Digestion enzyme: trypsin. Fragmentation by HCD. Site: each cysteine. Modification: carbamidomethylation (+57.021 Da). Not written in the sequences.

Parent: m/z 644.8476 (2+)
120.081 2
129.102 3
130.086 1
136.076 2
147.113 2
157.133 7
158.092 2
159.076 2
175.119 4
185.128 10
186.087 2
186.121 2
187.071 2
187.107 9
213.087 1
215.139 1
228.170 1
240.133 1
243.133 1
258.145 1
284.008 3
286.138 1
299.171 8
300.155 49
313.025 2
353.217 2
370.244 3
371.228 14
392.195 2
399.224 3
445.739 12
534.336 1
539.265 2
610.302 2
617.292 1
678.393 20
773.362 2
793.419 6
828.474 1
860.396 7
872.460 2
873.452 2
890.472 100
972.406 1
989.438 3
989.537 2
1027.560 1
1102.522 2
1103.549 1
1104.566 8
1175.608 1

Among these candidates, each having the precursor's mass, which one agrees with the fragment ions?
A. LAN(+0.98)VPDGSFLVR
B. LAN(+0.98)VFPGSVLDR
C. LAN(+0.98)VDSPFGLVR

A

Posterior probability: 0.99
Fragment matches: 890.472 (y8+), 300.155 (b3+), 678.393 (y6+), 371.228 (a4+), 445.739 (y8++), 185.128 (b2+), 1104.566 (y10+), 157.133 (a2+), 793.419 (y7+), 175.119 (y1+), 399.224 (b4+), 370.244 (y3-NH3+), 873.452 (y8-NH3+), 989.537 (y9+), 187.071 (AN(+0.98) internal), 120.081 (imm(F)), 159.076 (AN(+0.98)-CO internal), 872.460 (y8-H2O+), 158.092 (y1-NH3+), 286.138 (AN(+0.98)V internal), 1175.608 (y11+), 617.292 (PDGSFL internal), 213.087 (PD internal), 534.336 (y4+)